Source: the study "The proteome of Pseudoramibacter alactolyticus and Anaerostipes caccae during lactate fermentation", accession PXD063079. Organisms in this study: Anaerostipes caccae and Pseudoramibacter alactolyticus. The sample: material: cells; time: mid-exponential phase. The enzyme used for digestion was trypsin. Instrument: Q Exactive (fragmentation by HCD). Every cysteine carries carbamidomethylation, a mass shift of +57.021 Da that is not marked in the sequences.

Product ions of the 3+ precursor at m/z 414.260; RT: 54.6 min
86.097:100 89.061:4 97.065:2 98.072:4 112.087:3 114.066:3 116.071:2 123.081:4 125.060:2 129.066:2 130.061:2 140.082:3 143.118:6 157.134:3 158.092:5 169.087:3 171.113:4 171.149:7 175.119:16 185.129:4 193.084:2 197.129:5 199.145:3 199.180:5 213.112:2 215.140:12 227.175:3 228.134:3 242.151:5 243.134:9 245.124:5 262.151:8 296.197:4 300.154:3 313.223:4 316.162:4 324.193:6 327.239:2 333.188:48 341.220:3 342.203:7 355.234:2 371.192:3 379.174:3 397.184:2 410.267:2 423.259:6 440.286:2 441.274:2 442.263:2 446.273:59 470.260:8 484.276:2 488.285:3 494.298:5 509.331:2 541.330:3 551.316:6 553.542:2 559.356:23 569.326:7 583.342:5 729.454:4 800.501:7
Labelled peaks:
175.119: y1
262.151: y2
333.188: y3
446.273: y4
559.356: y5
800.501: y8
243.134: b2
342.203: b3
441.274: b4
569.326: b6
158.092: y1-NH3
245.124: y2-NH3
316.162: y3-NH3
324.193: b3-H2O
423.259: b4-H2O
494.298: b5-H2O
551.316: b6-H2O
215.140: a2
129.066: int AG
143.118: int VA-CO
157.134: int LA-CO
171.113: int VA
171.149: int VV-CO
185.129: int LA
199.145: int VV
199.180: int LL-CO
227.175: int LL
228.134: int VAG
242.151: int AGL
341.220: int VAGL
355.234: int AGLL
86.097: imm(L/I)
112.087: imm(R-NH3)
What it could be:
1. ELVVAGLLLASR, probability 99%
Modified residues: none | Formula: C56H101N15O16 | Calculated monoisotopic mass: 1239.7551 Da | Cleavages seen: 9 of 11 | From protein: D-3-phosphoglycerate dehydrogenase (pdxB, B0MCE6) | Protein positions: 88-99